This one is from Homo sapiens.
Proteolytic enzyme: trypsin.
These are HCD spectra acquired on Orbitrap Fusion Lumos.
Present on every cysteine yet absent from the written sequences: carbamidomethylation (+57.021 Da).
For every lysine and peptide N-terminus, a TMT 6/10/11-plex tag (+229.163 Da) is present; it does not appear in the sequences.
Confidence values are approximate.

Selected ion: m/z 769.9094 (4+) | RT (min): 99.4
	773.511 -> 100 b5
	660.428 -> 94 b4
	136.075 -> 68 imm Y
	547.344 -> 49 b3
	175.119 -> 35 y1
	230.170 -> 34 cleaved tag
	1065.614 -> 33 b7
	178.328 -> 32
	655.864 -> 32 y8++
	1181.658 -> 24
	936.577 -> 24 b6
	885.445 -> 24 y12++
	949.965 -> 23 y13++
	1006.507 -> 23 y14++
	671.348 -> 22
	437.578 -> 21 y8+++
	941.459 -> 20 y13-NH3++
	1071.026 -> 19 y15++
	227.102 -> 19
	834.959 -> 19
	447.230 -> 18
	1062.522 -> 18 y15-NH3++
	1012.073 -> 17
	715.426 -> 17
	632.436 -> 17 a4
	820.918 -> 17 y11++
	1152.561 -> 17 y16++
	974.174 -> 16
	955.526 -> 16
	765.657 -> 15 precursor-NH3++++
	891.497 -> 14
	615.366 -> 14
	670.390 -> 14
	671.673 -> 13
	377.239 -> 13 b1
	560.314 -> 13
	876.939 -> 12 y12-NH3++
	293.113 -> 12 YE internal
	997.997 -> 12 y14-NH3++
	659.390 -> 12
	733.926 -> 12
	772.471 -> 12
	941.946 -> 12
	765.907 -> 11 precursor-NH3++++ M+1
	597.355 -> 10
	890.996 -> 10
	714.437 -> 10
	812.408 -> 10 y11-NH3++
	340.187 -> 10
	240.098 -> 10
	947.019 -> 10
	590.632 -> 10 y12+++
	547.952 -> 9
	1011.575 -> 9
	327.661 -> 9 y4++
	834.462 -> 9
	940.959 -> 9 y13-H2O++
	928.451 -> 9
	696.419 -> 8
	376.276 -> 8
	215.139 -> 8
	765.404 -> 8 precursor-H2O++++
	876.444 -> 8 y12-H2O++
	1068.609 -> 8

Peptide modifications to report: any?
No reportable modification.

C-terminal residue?
R, that is, arginine.

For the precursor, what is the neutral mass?
Take the m/z, subtract 1.00728, multiply what remains by 4, and you get 3075.608 Da.

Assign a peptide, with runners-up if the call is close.
FLGLLYELEENTDKAVECYRR - 0.99

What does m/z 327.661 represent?
Identity of m/z 327.661: y4++ - the last 4 residues (CYRR), charge 2+.

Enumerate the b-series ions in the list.
b1, b3, b4, b5, b6 and b7.

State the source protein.
E3 SUMO-protein ligase RanBP2 (RANBP2, P49792), residues 65 to 85.